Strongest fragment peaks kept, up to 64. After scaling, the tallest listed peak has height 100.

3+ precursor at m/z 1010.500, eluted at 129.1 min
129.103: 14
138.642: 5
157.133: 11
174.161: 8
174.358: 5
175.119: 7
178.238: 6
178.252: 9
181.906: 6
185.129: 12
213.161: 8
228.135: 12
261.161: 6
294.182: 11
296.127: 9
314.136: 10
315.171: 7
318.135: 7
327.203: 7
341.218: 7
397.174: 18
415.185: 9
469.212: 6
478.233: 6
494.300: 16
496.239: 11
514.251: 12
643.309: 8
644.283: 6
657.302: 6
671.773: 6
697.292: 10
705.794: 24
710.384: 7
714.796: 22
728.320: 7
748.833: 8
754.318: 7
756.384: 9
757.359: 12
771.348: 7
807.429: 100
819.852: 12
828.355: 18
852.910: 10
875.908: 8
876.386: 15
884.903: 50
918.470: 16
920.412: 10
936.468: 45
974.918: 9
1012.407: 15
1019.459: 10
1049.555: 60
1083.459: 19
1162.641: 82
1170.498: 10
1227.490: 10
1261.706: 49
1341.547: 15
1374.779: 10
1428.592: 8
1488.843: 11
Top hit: ALEAGM(ox)HGDNASGNSLNLVIIEPSETVFK
Confidence in the match: confident, 99%
Formula: C130H209N35O46S
Monoisotopic mass: 3028.4812 Da
Explained intensity: 78%
Taxon: Caenorhabditis elegans
Neutral mass: 3028.478 Da
Order taken from the database: A1-L2, E3-N10, S24-E25, T26-V27, F28-K29
Peaks accounted for: y1-H2O at 129.10, a2 at 157.13, b2 at 185.13, int(LV) at 213.16, int(LN) at 228.14, y2 at 294.18, int(EPS-H2O) at 296.13, int(EPS) at 314.14, int(NLV) at 327.20, int(LNL) at 341.22, int(PSET) at 415.19, y4 at 494.30, int(PSETV) at 514.25, b15-H2O++ at 705.79, y6 at 710.38, b15++ at 714.80, b16++ at 771.35, y7 at 807.43, b17-NH3++ at 819.85, b17++ at 828.36, b18-H2O++ at 875.91, b18-NH3++ at 876.39, b18++ at 884.90, y8-H2O at 918.47, y8 at 936.47, b10 at 1012.41, b11-CH4SO at 1019.46, y9 at 1049.56, b11 at 1083.46, y10 at 1162.64, b12 at 1170.50, b13 at 1227.49, y11 at 1261.71, b14 at 1341.55, y12 at 1374.78, b15 at 1428.59, y13 at 1488.84

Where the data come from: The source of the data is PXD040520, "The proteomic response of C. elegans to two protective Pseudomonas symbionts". The biological material was derived from Caenorhabditis elegans. Recorded for this sample: material: whole body; genotype: wild type; treatment: Escherichia coli OP50 (control); time: 12 h post L4 (young adult); medium: peptone-free medium plates. Digestion protease: trypsin. The measurements used Orbitrap Fusion Lumos as the mass spectrometer and HCD for fragmentation.